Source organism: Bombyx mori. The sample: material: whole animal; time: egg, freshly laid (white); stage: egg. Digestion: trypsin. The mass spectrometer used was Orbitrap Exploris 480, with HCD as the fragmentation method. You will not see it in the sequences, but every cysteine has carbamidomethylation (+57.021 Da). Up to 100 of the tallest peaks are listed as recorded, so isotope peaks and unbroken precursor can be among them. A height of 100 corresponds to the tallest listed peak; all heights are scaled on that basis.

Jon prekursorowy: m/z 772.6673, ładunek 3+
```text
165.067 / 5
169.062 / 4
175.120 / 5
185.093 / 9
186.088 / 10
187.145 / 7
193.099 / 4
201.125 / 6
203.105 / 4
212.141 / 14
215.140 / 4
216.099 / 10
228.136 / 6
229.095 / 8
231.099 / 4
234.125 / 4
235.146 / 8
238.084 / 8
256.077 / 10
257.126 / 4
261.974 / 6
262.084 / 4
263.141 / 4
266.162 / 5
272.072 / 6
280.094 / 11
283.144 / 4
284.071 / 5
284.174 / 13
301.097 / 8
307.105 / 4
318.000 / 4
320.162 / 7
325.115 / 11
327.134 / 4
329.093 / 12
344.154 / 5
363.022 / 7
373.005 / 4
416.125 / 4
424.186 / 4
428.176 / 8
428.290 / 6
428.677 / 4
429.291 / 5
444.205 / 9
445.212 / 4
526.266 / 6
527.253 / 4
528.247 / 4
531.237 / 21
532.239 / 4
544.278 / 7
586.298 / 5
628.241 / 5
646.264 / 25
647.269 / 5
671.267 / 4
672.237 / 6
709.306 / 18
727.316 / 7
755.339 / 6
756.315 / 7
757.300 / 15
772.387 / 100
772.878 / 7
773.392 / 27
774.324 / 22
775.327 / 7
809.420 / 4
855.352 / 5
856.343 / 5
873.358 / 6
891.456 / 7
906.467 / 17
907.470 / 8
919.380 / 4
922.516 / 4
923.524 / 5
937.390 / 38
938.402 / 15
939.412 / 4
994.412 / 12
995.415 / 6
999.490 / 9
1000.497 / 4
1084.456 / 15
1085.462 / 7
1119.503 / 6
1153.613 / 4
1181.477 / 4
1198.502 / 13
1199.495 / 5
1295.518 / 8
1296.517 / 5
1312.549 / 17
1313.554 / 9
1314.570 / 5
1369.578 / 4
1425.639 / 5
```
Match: unidentified
Precursor neutral mass: 2314.980 Da